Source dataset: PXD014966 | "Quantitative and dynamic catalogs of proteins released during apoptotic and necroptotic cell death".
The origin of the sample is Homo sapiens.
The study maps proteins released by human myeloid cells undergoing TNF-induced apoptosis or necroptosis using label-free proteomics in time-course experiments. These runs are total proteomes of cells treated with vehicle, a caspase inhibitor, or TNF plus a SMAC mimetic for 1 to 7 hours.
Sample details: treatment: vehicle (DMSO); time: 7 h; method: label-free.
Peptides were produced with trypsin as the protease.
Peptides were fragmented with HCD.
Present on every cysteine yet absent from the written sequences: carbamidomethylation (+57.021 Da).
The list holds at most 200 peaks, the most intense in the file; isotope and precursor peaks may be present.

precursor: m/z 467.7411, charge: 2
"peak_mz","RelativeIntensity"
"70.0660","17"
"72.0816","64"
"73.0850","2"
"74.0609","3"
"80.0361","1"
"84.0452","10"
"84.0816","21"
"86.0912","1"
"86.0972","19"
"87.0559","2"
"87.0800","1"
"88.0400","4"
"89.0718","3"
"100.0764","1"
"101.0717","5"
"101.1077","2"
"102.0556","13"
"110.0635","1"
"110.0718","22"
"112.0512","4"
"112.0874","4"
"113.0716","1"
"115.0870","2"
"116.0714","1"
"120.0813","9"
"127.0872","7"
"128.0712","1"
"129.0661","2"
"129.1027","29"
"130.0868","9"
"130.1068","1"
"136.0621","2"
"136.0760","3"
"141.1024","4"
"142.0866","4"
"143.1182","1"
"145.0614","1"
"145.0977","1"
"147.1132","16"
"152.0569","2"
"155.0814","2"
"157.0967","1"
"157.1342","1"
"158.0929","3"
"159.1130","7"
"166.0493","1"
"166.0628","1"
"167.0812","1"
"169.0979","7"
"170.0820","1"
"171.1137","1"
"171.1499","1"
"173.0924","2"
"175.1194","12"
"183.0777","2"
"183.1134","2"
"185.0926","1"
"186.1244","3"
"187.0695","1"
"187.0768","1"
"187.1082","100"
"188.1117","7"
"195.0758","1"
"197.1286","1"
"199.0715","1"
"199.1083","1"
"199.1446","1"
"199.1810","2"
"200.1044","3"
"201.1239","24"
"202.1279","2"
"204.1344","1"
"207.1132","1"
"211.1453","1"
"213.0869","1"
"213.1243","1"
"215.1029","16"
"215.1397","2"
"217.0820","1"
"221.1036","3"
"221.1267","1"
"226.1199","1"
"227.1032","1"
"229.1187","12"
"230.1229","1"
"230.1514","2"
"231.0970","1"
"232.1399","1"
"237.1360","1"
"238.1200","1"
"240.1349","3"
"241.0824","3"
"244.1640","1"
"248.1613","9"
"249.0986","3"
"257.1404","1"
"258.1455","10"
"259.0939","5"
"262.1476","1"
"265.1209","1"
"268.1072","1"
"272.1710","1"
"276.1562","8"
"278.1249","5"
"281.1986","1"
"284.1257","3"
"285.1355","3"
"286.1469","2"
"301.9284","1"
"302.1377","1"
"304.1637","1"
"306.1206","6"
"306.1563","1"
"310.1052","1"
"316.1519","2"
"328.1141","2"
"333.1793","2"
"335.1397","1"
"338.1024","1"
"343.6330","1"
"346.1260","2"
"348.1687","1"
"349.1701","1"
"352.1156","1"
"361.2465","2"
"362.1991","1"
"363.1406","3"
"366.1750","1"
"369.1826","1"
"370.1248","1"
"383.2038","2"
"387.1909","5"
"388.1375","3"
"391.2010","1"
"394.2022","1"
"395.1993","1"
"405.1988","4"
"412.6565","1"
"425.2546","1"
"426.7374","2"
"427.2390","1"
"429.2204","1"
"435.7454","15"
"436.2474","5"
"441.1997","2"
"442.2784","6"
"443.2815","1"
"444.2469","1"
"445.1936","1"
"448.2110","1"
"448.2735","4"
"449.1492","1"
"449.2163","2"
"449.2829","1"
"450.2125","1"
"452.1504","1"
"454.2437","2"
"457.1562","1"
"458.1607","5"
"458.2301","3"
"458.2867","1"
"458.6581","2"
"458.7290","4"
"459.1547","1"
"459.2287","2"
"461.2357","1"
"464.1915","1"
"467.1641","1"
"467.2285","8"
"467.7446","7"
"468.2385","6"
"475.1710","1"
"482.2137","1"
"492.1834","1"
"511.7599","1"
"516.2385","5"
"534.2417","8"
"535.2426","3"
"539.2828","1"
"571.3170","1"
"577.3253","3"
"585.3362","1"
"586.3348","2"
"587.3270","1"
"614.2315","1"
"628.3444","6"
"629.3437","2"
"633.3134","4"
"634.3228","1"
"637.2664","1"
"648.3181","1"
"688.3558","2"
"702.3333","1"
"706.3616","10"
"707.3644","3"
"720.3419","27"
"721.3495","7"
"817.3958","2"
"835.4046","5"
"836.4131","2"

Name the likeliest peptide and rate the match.
VEEESITK [99%]

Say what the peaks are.
72.0816 imm. V, 73.0850 imm. V 13C, 74.0609 imm. T, 84.0452 imm. E-H2O, 84.0816 imm. K-NH3, 86.0972 imm. L/I, 101.1077 imm. K, 102.0556 imm. E, 129.1027 y1-H2O, 130.0868 y1-NH3, 130.1068 y1-H2O 13C, 147.1132 y1, 201.1239 a2, 202.1279 a2 13C, 229.1187 b2, 230.1229 b2 13C, 230.1514 y2-H2O, 248.1613 y2, 328.1141 internal-EES-H2O, 346.1260 internal-EES, 361.2465 y3, 370.1248 internal-EEE-H2O, 388.1375 internal-EEE, 448.2735 y4, 458.7290 precursor-H2O^2+, 459.2287 precursor-H2O^2+ 13C, 467.7446 precursor^2+, 475.1710 internal-EEES, 577.3253 y5, 688.3558 y6-H2O, 706.3616 y6, 707.3644 y6 13C, 817.3958 y7-H2O, 835.4046 y7, 836.4131 y7 13C

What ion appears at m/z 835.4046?
The annotation at m/z 835.4046 is y7, which stands for the last 7 residues (EEESITK), charge 1+.

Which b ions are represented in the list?
b2.

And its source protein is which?
CAP-Gly domain-containing linker protein 1 (CLIP1, P30622), residues 445 to 452; it is shared, with other genes numbering 1.

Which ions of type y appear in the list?
y1, y2, y3, y4, y5, y6 and y7.